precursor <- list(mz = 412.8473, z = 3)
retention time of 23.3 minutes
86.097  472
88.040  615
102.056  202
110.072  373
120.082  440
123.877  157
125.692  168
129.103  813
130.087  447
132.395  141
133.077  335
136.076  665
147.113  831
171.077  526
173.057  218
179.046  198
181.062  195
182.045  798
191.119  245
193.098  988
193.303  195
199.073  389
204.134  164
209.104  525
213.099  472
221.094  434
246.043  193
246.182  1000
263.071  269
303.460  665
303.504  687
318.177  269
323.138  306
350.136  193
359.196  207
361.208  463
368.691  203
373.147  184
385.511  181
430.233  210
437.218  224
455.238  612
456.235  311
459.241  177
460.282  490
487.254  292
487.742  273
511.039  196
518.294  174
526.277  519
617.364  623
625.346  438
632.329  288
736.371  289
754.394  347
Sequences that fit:
1. DM(ox)GYEVAHNGK, probability 99%
Error: -3.2 ppm
Matched intensity: 38%
Protein match: protein-serine/threonine phosphatase (PpD3, Q9VH81)
Protein's organism: Drosophila melanogaster
Order taken from the database: D1-M2, G3-Y4
Labelled peaks: 88.04 a1; 102.06 imm(E); 110.07 imm(H); 129.10 y1-H2O; 130.09 y1-NH3; 136.08 imm(Y); 147.11 y1; 199.07 b2-CH4SO; 204.13 y2; 263.07 b2; 318.18 y3; 350.14 int. GYE; 368.69 y7-H2O++; 437.22 int. EVAH; 455.24 y4; 487.74 y9++; 526.28 y5; 625.35 y6; 736.37 y7-H2O; 754.39 y7
Likely also present: KTEAGDGDVDVK, 3+, precursor 411.87. Ions: 246.18 y2; 359.20 b3; 361.21 y3; 430.23 b4; 460.28 y4; 487.25 b5; 632.33 y6

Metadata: The sample comes from Drosophila melanogaster. Sample conditions: material: cultured cells; medium: Schneider's Drosophila medium; time: 48 h. Proteolysis: trypsin. Spectra were recorded on Q Exactive HF using HCD fragmentation.